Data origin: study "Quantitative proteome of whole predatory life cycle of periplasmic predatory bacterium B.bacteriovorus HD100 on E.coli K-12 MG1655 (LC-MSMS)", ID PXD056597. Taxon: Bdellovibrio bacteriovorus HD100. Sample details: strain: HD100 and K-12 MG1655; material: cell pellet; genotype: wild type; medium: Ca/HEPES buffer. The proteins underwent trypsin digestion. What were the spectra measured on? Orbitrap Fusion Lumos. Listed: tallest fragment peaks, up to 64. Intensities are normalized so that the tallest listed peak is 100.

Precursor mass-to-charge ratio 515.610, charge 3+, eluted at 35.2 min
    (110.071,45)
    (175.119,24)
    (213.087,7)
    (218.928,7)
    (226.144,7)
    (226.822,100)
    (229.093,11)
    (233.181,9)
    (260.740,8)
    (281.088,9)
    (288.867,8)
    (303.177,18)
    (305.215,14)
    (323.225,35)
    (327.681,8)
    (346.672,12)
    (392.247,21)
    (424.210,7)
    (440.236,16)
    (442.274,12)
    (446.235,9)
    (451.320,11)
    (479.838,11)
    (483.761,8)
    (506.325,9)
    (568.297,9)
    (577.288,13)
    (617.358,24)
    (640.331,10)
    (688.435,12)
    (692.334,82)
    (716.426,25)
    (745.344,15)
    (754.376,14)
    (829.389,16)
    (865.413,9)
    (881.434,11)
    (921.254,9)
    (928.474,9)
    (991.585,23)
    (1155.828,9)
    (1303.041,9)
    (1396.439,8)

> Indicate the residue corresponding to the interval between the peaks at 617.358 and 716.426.
They sit 99.068 apart, and that matches valine (V) (residue mass 99.068).

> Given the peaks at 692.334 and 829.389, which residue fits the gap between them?
The match is histidine (H): gap 137.055, residue mass 137.059.

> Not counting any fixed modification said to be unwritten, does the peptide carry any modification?
Yes. Modification(s): a TMTpro tag on the N-terminus.

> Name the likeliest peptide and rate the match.
(tmtpro)-SPQVHPYEAGR 99%

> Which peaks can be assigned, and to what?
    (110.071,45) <imm(H)>
    (175.119,24) <y1>
    (213.087,7) <none>
    (218.928,7) <none>
    (226.144,7) <none>
    (226.822,100) <none>
    (229.093,11) <none>
    (233.181,9) <none>
    (260.740,8) <none>
    (281.088,9) <none>
    (288.867,8) <none>
    (303.177,18) <y3>
    (305.215,14) <cleaved tag>
    (323.225,35) <none>
    (327.681,8) <none>
    (346.672,12) <y6²⁺>
    (392.247,21) <b1>
    (424.210,7) <none>
    (440.236,16) <none>
    (442.274,12) <none>
    (446.235,9) <none>
    (451.320,11) <none>
    (479.838,11) <none>
    (483.761,8) <none>
    (506.325,9) <none>
    (568.297,9) <none>
    (577.288,13) <y10²⁺>
    (617.358,24) <b3>
    (640.331,10) <none>
    (688.435,12) <a4>
    (692.334,82) <y6>
    (716.426,25) <b4>
    (745.344,15) <none>
    (754.376,14) <none>
    (829.389,16) <y7>
    (865.413,9) <none>
    (881.434,11) <none>
    (921.254,9) <none>
    (928.474,9) <y8>
    (991.585,23) <none>
    (1155.828,9) <none>
    (1303.041,9) <none>
    (1396.439,8) <none>

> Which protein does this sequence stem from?
TsaA-like domain-containing protein (Bd1731, Q6MMA5), residues 15 to 25.

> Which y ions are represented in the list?
y1, y3, y6, y7, y8 and y10.

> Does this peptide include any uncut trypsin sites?
Missed sites: 0.

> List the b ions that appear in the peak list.
b1, b3 and b4.